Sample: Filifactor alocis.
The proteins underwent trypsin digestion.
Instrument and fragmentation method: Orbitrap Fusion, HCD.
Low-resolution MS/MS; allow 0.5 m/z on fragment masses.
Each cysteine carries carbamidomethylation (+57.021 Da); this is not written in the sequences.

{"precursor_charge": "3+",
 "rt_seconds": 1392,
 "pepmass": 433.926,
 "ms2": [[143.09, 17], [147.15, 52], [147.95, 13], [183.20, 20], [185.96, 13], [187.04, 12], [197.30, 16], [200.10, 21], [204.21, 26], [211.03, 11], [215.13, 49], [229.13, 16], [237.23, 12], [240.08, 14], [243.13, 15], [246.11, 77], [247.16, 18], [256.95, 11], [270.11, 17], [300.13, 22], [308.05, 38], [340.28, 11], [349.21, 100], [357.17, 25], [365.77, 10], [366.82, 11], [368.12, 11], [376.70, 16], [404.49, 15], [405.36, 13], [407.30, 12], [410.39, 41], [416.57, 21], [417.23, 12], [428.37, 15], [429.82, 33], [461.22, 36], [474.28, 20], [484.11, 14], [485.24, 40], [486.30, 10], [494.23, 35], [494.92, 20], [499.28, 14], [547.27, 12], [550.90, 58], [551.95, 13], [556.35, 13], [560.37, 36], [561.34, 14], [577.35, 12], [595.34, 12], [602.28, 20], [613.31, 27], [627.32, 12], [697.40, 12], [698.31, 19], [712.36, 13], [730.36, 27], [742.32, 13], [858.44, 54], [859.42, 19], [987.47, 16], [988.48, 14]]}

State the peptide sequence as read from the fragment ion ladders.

The 3+ precursor at m/z 433.926 corresponds to a neutral mass of 1298.756 Da.

Reading the y ions from the C-terminus, with water plus a proton (19.018) as the start:
y1 147.15: +128.13 = K/Q
y2 246.11: +98.96 = V
y4 474.28: +228.17 = a gap that fits D + L/I, or E + V, or M + P, or N + N (order open)
y5 602.28: +128.00 = K/Q
y? 730.36: +128.08 = a gap that fits K/Q, or A + G (order open)
y? 858.44: +128.08 = a gap that fits K/Q, or A + G (order open)
y? 987.47: +129.03 = E
MH+ exceeds the last y ion by 312.29, corresponding to possibly R + R

b series from the N-terminal end, starting value H+ (1.007):
b2 200.10: +199.09 = a gap that fits A + K/Q (order open)
b? 499.28: +299.18 = a gap that fits L/I + W (order open)
b? 627.32: +128.04 = a gap that fits K/Q, or A + G (order open)
b? 698.31: +70.99 = A

From b 200.10, y 987.47 and the neutral mass: 113.20 = L/I
From b 499.28, y 858.44 and the neutral mass: 56.95 = G
From b 499.28, y 730.36 and the neutral mass: 71.13 = A
From b 627.32, y 730.36 and the neutral mass: 56.91 = G

These steps get as far as (199.09 Da)LEGAGA(K/Q)(228.17 Da)V(K/Q), leaving the gaps open. L = Leu or Ile.

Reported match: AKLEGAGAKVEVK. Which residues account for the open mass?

199.09 = AK (calculated 199.132)
228.17 = VE (calculated 228.111)
Total: 1298.756 Da calculated, 1298.756 Da from the precursor.

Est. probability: 0.99
Marked peaks:
y1: 147.15
y2: 246.11
y4: 474.28
y5: 602.28
y7: 730.36
y7^2: 365.77
y9: 858.44
y9^2: 429.82
y10: 987.47
y10^2: 494.23
y11^2: 550.90
y12^3: 410.39
b2: 200.10
b5: 499.28
b7: 627.32
b8: 698.31
b12^2: 577.35
y2-NH3: 229.13
y9 13C: 859.42